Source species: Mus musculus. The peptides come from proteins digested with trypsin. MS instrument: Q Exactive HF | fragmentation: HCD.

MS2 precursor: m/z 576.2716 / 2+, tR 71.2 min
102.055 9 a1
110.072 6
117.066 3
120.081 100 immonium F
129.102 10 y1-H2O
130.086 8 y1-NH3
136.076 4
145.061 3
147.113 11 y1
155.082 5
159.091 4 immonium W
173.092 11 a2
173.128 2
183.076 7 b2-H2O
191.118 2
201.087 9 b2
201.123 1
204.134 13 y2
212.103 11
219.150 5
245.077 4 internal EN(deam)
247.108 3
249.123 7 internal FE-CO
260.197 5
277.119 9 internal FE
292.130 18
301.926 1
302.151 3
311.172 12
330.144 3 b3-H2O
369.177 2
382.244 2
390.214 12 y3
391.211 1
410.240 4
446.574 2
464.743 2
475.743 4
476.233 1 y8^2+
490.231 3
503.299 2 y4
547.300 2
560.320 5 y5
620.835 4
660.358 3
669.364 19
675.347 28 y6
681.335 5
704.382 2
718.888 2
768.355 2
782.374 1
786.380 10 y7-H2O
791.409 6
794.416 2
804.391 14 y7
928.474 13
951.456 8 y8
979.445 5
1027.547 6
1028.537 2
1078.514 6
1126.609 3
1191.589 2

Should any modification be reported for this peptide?
Yes, the peptide has deamidation on N5.

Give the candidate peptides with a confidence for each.
EAFEN(deam)GLWGK
Probability: 0.99

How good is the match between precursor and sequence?
The computed m/z is 576.2720; the error is therefore -0.7 ppm.

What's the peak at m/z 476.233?
Assignment for m/z 476.233: y8^2+, i.e. the last 8 residues (FENGLWGK), charge 2+.

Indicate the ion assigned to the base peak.
m/z 120.081 is immonium F: the immonium ion of phenylalanine.